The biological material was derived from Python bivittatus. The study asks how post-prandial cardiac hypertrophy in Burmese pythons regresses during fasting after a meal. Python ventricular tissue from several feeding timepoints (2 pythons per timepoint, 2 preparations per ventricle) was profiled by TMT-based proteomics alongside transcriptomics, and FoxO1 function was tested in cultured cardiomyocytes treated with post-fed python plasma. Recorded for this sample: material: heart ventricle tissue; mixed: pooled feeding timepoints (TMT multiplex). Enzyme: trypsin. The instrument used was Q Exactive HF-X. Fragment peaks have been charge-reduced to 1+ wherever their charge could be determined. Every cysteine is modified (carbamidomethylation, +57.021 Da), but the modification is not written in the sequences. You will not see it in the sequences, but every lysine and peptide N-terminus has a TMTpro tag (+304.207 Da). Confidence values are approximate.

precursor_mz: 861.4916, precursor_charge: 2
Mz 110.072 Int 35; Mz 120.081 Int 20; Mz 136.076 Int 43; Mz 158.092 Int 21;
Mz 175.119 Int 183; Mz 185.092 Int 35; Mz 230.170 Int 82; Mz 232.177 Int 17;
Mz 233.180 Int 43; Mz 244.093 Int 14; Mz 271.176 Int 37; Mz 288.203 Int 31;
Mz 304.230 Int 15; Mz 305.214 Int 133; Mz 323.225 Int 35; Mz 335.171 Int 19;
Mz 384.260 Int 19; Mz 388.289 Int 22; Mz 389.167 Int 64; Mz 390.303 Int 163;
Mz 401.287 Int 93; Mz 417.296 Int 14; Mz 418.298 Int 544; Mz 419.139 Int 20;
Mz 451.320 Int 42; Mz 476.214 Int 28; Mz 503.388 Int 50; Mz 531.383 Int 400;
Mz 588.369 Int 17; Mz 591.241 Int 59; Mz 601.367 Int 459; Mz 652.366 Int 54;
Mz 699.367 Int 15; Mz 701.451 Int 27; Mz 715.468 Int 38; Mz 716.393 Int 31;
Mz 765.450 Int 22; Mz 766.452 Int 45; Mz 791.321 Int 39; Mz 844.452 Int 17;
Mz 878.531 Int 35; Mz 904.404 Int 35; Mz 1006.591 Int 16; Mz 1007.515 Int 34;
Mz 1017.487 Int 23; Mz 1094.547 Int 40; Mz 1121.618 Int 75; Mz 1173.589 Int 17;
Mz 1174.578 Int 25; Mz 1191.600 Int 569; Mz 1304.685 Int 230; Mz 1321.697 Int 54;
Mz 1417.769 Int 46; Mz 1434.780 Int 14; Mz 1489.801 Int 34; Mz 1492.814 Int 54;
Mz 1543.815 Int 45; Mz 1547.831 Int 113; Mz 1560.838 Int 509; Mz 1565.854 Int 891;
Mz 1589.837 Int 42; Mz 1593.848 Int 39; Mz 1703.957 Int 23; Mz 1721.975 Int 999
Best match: LLPSYQDAEIIR, probability 99%
Modified residues: only the fixed ones; Share of listed intensity explained: 65%; Backbone bonds with an ion: 10 of 11; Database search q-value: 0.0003; From protein: UPF0160 protein MYG1, mitochondrial (CUNH12orf10, A0A9F5MQD5); Organism: Python bivittatus; Observed mass: 1720.969 Da
Labelled peaks: 136.076 [immonium Y]; 158.092 [y1-NH3]; 175.119 [y1]; 185.092 [int(PS)]; 244.093 [int(QD)]; 271.176 [y2-NH3]; 288.203 [y2]; 305.214 [whole tag]; 384.260 [y3-NH3]; 390.303 [a1]; 401.287 [y3]; 418.298 [b1]; 476.214 [int(PSYQ)]; 503.388 [a2]; 531.383 [b2]; 591.241 [int(PSYQD)]; 601.367 [y5]; 699.367 [y6-NH3]; 715.468 [b4]; 716.393 [y6]; 844.452 [y7]; 878.531 [b5]; 1006.591 [b6]; 1007.515 [y8]; 1094.547 [y9]; 1121.618 [b7]; 1173.589 [y10-H2O]; 1174.578 [y10-NH3]; 1191.600 [y10]; 1304.685 [y11]; 1321.697 [b9]; 1434.780 [b10]; 1721.975 [prec]